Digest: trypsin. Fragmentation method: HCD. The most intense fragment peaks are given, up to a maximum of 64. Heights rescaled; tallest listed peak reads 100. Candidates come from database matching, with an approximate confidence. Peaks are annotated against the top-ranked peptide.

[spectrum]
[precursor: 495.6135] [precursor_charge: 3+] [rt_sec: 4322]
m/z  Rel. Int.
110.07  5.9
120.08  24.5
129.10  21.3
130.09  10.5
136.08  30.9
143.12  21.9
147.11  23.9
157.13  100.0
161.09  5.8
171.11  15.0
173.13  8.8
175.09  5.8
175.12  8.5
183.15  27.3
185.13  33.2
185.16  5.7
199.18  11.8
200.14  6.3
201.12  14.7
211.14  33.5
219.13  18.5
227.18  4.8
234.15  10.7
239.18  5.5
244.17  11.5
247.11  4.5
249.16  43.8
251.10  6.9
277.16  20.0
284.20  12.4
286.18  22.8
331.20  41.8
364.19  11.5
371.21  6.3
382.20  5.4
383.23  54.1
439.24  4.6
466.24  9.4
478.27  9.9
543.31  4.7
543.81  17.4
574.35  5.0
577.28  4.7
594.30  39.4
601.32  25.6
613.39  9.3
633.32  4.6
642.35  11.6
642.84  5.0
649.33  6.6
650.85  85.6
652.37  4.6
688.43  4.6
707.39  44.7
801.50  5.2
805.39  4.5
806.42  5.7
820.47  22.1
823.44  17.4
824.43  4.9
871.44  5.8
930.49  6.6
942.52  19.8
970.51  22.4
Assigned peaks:
147.11	y1
234.15	y2
331.20	y3
478.27	y4
649.33	y6
930.49	y9
543.81	y10^2+
601.32	y11^2+
650.85	y12^2+
707.39	y13^2+
185.13	b2
284.20	b3
652.37	b6
129.10	y1-H2O
130.09	y1-NH3
642.35	y12-NH3^2+
157.13	a2
143.12	LG-CO internal
171.11	LG internal
371.21	VDR internal
120.08	immonium F
Assignment: ALVDRPALGNFPSK (prob. 0.99)
Modified residues: none | Elemental formula: C67H109N19O19 | Precursor error: +2.7 ppm | Intensity explained: 48% | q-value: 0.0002 | Observed mass: 1483.819 Da | Stretches of unproven order: A7-L8, G9-N10